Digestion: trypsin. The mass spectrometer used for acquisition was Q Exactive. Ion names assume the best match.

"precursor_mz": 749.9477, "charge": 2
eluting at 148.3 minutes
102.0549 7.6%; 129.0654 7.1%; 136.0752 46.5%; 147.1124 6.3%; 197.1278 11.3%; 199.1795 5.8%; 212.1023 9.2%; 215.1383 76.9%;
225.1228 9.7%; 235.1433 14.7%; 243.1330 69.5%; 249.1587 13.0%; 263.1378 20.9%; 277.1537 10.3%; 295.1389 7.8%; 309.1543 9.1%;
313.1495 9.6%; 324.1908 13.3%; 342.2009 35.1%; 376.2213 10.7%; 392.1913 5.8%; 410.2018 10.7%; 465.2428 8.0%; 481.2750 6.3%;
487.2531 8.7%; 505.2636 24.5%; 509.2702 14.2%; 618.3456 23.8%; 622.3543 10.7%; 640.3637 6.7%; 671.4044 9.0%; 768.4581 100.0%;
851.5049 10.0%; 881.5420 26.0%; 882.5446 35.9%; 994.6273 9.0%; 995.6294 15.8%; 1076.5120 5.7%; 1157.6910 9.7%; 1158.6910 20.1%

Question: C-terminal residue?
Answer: Residue: lysine (K).

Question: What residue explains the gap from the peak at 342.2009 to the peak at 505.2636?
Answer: The spacing of 163.0627 matches tyrosine (Y), whose residue mass is 163.0633.

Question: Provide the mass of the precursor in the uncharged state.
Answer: Taking the proton mass 1.00728 off the m/z and then multiplying by 2 gives 1497.881 Da.

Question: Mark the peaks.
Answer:
y1+ +K 147.1124
y6+ 671.4044
y7+ +P 768.4581
y8+ +I 881.5420
y9+ +I 994.6273
y10+ +Y 1157.6910
b2+ +EI 243.1330
b3+ +V 342.2009
b4+ +Y 505.2636
b5+ +I 618.3456
y7-NH3++ 376.2213
b2-H2O+ 225.1228
b3-H2O+ 324.1908
b4-H2O+ 487.2531
a1+ 102.0549
a2+ 215.1383
internal-PN 212.1023
internal-VY-CO 235.1433
internal-YI-CO 249.1587
internal-VY 263.1378
internal-YI 277.1537
internal-PNT-H2O 295.1389
internal-PPN 309.1543
internal-PNT 313.1495
internal-PPNT 410.2018
internal-PPNTV 509.2702
internal-PPNTVL 622.3543
immonium Y 136.0752

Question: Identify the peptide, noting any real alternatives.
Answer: EIVYIIPPNTVLK
Confidence in the match: confident

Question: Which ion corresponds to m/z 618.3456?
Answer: You are looking at b5+ at m/z 618.3456, which corresponds to the first 5 residues (EIVYI), charge 1+.

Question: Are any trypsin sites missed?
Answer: None present.

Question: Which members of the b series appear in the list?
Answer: b2, b3, b4 and b5.

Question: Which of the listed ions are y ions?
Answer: y1, y6, y7, y8, y9 and y10.